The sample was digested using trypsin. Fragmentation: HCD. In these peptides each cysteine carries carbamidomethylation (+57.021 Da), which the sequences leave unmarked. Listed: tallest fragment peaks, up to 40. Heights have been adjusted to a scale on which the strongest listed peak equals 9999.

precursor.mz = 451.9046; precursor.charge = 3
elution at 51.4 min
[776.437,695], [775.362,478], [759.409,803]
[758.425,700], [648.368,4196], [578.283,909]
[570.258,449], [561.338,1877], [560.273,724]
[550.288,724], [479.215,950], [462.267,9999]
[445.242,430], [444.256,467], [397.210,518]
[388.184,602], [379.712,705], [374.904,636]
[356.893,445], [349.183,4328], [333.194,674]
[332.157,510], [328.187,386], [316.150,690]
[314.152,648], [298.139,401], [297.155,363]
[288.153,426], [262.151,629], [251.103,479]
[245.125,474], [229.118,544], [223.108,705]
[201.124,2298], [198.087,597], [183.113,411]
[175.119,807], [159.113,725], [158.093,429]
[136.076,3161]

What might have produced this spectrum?
YSN(deam)LVQSVLSSR
Assignment confidence: 0.99

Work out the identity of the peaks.
136.076: immonium Y
158.093: y1-NH3
175.119: y1
183.113: internal-LS-H2O
201.124: internal-LS
223.108: a2
229.118: internal-N(deam)L
245.125: y2-NH3
251.103: b2
262.151: y2
288.153: internal-LSS
298.139: internal-SN(deam)L-H2O
316.150: internal-SN(deam)L
328.187: internal-N(deam)LV
332.157: y3-NH3
349.183: y3
379.712: y7-H2O 2+
444.256: y4-H2O
445.242: y4-NH3
462.267: y4
479.215: b4
550.288: a5
560.273: b5-H2O
561.338: y5
578.283: b5
648.368: y6
775.362: b7-H2O

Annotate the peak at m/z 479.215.
At m/z 479.215: b4, corresponding to the first 4 residues (YSNL), charge 1+.